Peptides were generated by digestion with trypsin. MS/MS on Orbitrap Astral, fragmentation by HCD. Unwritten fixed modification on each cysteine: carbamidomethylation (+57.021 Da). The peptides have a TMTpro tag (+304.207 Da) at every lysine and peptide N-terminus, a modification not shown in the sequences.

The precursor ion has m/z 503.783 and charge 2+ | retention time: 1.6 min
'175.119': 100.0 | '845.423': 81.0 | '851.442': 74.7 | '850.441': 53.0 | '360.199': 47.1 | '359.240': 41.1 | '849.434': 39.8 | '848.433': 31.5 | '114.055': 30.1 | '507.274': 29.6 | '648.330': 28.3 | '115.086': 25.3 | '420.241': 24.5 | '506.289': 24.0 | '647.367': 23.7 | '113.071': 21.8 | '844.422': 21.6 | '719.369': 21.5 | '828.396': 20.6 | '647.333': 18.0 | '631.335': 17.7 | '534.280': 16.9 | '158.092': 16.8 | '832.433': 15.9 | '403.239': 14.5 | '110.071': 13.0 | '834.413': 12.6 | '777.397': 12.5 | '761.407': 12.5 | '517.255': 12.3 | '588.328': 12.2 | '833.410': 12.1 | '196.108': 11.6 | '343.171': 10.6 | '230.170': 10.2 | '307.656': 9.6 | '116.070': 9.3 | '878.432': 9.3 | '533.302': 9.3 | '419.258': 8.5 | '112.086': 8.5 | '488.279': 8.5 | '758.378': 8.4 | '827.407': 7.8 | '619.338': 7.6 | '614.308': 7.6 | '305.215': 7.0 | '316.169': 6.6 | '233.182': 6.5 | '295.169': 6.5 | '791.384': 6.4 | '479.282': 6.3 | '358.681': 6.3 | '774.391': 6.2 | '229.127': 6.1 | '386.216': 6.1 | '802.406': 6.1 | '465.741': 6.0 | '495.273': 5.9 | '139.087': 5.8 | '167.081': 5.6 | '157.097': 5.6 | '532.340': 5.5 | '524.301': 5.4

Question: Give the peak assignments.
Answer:
  175.119 y1
  360.199 y3
  419.258 b2
  532.340 b3
  647.367 b4
  761.407 b5
  158.092 y1-NH3
  229.127 y2-NH3
  343.171 y3-NH3
  495.273 precursor-NH3++
  112.086 Imm-R-NH3
  305.215 intact tag

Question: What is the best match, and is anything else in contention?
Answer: GGLDNAR, fairly high